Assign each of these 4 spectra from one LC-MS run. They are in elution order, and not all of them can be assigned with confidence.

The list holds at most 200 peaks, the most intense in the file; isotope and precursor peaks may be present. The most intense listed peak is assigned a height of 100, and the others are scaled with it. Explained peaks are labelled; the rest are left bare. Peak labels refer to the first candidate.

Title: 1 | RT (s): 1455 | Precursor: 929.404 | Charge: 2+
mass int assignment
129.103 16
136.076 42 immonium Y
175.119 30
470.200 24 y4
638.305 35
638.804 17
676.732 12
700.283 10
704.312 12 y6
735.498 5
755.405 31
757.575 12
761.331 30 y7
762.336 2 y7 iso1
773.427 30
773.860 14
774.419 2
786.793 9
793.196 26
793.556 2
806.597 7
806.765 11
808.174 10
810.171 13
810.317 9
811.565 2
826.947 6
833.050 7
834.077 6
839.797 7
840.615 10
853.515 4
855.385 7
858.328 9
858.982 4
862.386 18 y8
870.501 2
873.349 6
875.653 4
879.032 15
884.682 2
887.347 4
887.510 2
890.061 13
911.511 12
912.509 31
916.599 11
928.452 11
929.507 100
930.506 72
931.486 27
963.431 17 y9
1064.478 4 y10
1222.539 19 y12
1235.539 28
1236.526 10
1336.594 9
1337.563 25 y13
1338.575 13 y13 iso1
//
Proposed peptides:
#1 YSNGVN[Deamidated]GTTTTGPHHQDA (65%)
#2 YSN[Deamidated]GVNGTTTTGPHHQDA (25%)
Measured neutral mass: 1856.793 Da

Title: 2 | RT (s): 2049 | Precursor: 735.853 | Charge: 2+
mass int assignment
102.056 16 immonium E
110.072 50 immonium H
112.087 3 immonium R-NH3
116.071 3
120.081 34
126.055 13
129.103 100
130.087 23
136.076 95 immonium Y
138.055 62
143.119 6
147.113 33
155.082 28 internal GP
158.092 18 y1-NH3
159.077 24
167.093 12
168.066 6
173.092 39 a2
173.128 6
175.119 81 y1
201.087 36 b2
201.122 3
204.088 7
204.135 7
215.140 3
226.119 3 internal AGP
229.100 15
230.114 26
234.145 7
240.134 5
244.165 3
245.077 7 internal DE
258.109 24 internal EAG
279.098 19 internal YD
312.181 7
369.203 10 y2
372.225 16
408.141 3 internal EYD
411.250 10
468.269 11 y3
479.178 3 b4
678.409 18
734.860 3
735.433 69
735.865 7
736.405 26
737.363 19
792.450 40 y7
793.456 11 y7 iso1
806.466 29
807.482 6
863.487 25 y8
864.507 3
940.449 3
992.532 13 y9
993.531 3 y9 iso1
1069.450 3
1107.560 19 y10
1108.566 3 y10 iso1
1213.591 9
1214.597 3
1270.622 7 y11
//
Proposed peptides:
#1 AEYDEAGPGIVH[Carbamidomethyl]R (35%)
#2 other (65%)
Measured neutral mass: 1469.691 Da

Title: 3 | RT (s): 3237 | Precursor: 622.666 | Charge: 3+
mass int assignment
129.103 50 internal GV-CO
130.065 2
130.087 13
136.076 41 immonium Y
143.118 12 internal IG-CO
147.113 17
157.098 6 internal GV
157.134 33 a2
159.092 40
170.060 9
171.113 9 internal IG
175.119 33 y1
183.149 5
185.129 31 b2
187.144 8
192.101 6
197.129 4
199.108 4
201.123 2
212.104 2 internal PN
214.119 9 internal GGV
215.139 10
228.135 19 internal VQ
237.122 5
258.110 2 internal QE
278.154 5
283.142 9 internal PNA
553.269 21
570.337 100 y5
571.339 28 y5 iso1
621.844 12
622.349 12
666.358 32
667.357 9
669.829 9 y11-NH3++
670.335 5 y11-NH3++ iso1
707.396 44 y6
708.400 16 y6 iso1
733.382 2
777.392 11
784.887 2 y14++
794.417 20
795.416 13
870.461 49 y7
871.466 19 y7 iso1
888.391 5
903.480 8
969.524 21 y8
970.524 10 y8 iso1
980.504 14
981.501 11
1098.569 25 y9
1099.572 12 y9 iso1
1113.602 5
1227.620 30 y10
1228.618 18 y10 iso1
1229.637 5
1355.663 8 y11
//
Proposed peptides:
#1 IAIGGVQEEVYHPNALR (99%)
Modified residues: none; Theoretical neutral mass: 1864.9795 Da; Source protein: Aquaporin TIP1-2 (TIP1-2, Q41963); Residues: 6-22; Measured neutral mass: 1864.976 Da; Peptide ends: one end was not made by the enzyme

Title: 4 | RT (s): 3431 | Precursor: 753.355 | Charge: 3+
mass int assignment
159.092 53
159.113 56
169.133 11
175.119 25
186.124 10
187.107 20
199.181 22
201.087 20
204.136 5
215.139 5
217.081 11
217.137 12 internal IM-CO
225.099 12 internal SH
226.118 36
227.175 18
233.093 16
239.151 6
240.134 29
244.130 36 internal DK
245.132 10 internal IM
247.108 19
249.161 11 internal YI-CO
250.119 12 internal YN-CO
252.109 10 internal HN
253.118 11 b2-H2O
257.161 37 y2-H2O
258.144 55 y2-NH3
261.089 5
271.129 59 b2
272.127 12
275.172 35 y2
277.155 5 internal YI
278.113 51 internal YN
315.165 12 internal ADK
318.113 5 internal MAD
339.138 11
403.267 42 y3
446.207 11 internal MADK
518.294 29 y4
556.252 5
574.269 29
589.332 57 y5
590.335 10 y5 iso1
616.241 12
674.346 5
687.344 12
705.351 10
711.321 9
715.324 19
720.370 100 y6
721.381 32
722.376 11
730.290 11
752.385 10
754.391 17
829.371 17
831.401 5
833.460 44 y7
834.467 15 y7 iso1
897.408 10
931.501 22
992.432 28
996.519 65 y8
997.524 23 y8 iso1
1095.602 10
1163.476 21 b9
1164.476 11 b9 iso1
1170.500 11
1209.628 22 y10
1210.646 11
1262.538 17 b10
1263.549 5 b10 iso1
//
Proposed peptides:
#1 [Formyl]-LEYNYNSHNVYIMADKQK (85%)
#2 other (15%)
Modified residues: formylation on the N-terminus; Theoretical neutral mass: 2257.0474 Da; Source protein: Green fluorescent protein (GFP, P42212); Residues: 141-158; Measured neutral mass: 2257.043 Da

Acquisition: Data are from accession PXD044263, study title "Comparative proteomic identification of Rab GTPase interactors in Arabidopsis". Sample from Arabidopsis thaliana. Recorded for this sample: strain: Col-0; material: roots; treatment: naphthyl acetic acid; dose: 5 µM; time: 3 days after treatment (17 days growth); medium: 0.3x Murashige and Skoog, 1% sucrose, liquid; extract: anti-GFP co-immunoprecipitation of crosslinked microsomes. The proteins were cleaved with trypsin. Instrument used: Q Exactive.